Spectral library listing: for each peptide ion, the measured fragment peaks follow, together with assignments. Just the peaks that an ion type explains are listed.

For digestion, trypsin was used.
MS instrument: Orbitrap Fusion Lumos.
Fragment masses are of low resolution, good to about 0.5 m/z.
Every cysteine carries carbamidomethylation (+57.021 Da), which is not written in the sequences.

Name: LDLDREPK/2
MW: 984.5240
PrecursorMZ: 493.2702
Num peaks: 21
129.12 288 y1-H2O
147.07 216 y1
201.13 315 a2
226.19 137 y2-H2O
229.14 400 b2
244.16 781 y2
265.08 82 y4++
379.26 452 y6++
436.74 410 y7++
457.20 94 b4
484.36 124 prec-H2O++
529.29 405 y4
613.36 223 b5
626.29 96 y5-H2O
644.32 319 y5
739.48 102 y6-H2O
740.32 122 y6-NH3
742.33 440 b6
757.37 752 y6
854.33 206 y7-H2O
872.41 999 y7
Confidence: almost certain, 99%

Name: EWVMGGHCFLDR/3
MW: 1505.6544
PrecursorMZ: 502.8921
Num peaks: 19
104.07 123 immonium M
110.15 265 immonium H
157.02 166 y1-H2O
175.16 326 y1
288.11 250 a2
298.20 333 b2-H2O
316.08 109 b2
397.13 130 b3-H2O
403.11 172 y3
424.22 732 y6++
452.64 149 y7++
472.28 78 y8-H2O++
481.23 732 y8++
537.78 85 y9-H2O++
546.79 999 y9++
550.27 410 y4
596.33 200 y10++
710.25 849 y5
961.39 175 y8
Confidence: almost certain, 99%

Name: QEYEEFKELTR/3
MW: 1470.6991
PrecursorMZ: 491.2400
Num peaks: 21
120.11 263 immonium F
136.07 873 immonium Y
175.13 191 y1
240.10 179 b2-H2O
241.07 270 b2-NH3
259.16 151 y2-NH3
265.17 197 y6+++
276.29 297 y2
324.02 225 y5++
389.21 463 y3
390.23 155 y3 13C
397.56 424 y6++
404.15 130 b3-NH3
462.11 121 y7++
518.30 999 y4
526.74 371 y8++
532.17 157 b4-H2O
646.38 332 y5
661.28 269 b5-H2O
662.32 107 b5-H2O 13C
793.45 149 y6
Confidence: almost certain, 99%

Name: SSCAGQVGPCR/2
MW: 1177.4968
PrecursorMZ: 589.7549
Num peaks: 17
147.01 137 a2
175.05 192 y1 or b2
317.14 207 y2-H2O or b3-H2O
335.06 130 b3 or y2
406.25 64 b4
415.21 95 y3-NH3
432.22 259 y3
472.25 96 y4-NH3
489.17 909 y4
490.17 39 y4 13C
571.36 41 y5-NH3
574.30 32 b6-NH3
699.29 60 y6-NH3
716.40 206 y6
756.38 115 y7-NH3
773.34 999 y7
844.41 567 y8
Confidence: almost certain, 99%